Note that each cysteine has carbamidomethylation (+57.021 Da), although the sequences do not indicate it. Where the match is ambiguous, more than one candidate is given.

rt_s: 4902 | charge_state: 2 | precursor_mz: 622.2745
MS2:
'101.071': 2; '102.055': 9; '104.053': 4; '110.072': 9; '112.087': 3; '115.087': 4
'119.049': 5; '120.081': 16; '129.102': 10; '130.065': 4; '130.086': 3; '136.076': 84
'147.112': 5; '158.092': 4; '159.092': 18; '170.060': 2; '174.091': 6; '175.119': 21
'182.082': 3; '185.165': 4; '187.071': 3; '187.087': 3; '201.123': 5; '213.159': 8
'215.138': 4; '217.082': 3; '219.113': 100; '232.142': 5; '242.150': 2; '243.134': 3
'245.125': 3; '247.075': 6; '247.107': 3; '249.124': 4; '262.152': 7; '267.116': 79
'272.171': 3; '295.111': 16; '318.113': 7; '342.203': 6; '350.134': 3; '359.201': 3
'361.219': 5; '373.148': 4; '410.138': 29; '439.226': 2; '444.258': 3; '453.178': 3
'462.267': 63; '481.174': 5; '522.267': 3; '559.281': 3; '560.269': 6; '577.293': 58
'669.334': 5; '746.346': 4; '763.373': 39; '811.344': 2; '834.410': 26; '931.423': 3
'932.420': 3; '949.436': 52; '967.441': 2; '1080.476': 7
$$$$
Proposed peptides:
1) YMDAWN[Deamidated]TVSR (99%)
Modified residues: deamidation on N6
Molecular formula: C54H78N14O18S
Theoretical neutral mass: 1242.5339 Da
Error: +0.4 ppm
Explained intensity: 70%
Cleavages seen: 9 of 9
Observed mass: 1242.534 Da
Residues the ladder does not order: none
Fragment annotation: 136.076 -> immonium Y; 267.116 -> a2; 462.267 -> y4; 577.293 -> y5; 949.436 -> y8; 763.373 -> y6; 410.138 -> b3; 834.410 -> y7; 175.119 -> y1; 159.092 -> immonium W; 295.111 -> b2; 1080.476 -> y9; 262.152 -> y2; 318.113 -> int(MDA); 247.075 -> int(MD); 560.269 -> y5-NH3; 481.174 -> b4; 361.219 -> y3; 201.123 -> int(TV); 373.148 -> int(DAW); 158.092 -> y1-NH3; 104.053 -> immonium M; 746.346 -> y6-NH3; 932.420 -> y8-H2O+i; 245.125 -> y2-NH3; 931.423 -> y8-H2O; 112.087 -> immonium R-NH3; 217.082 -> int(N[Deamidated]T); 187.071 -> int(DA); 444.258 -> y4-H2O; 559.281 -> y5-H2O; 453.178 -> a4

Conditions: The biological material was derived from Homo sapiens. Sample details: method: Q Exactive, LC-MS/MS. Proteolysis was carried out with trypsin. Fragmentation by HCD.